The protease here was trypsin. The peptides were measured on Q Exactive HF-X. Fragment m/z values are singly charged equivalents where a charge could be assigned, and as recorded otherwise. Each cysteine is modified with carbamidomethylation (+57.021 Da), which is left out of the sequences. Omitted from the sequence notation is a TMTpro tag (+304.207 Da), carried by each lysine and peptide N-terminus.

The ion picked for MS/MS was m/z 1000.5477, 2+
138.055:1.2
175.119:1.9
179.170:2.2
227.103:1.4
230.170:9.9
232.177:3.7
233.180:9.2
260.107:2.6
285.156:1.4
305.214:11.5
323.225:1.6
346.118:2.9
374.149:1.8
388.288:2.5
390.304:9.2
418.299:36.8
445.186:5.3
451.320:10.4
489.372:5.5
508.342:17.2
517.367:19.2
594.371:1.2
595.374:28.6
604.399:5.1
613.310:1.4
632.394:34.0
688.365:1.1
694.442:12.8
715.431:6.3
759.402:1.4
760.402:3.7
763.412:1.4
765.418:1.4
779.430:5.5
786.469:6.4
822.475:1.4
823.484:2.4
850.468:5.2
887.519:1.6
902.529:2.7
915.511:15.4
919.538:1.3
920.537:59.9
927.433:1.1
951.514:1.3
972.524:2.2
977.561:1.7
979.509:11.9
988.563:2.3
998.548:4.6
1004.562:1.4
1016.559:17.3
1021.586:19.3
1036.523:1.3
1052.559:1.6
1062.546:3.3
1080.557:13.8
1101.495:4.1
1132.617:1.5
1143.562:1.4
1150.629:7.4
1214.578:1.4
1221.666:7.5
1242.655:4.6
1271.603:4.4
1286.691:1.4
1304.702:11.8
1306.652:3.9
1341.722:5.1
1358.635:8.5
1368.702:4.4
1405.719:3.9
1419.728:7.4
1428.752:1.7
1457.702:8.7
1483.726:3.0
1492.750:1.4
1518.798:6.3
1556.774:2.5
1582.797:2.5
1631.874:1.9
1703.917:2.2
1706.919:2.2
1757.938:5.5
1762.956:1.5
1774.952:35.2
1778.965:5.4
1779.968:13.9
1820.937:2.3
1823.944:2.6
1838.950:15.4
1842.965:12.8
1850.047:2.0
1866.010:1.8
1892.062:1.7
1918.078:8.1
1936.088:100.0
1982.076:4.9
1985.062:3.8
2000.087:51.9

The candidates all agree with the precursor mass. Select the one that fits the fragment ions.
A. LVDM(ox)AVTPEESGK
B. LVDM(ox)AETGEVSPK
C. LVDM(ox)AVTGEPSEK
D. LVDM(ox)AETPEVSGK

Chosen: D (LVDM(ox)AETPEVSGK). Matched fragment ions of the b and y series: 15 for A, 15 for B, 11 for C and 22 for D.

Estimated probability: 0.99
Peaks accounted for: y6 at 920.537; p at 2000.087; b1 at 418.299; b3 at 632.394; y3 at 595.374; y7 at 1021.586; b2 at 517.367; b7-CH4SO at 1016.559; y2 at 508.342; b6-CH4SO at 915.511; b7 at 1080.557; y4 at 694.442; b6 at 979.509; y10-CH4SO at 1304.702; tag ion at 305.214; y1 at 451.320; a1 at 390.304; y9 at 1221.666; y11-CH4SO at 1419.728; y8 at 1150.629; b5-CH4SO at 786.469; b4-CH4SO at 715.431; y12-CH4SO at 1518.798; b4 at 779.430; a2 at 489.372; b5 at 850.468; a3 at 604.399; b10-CH4SO at 1341.722; b9-CH4SO at 1242.655; y10 at 1368.702; b10 at 1405.719; b9 at 1306.652; b7-H2O at 1062.546; y11 at 1483.726; y6-H2O at 902.529; y12 at 1582.797; y5 at 823.484; b11-CH4SO at 1428.752; a7 at 1052.559; y8-H2O at 1132.617; int(PE) at 227.103; b11 at 1492.750; y7-NH3 at 1004.562; a5 at 822.475; a6 at 951.514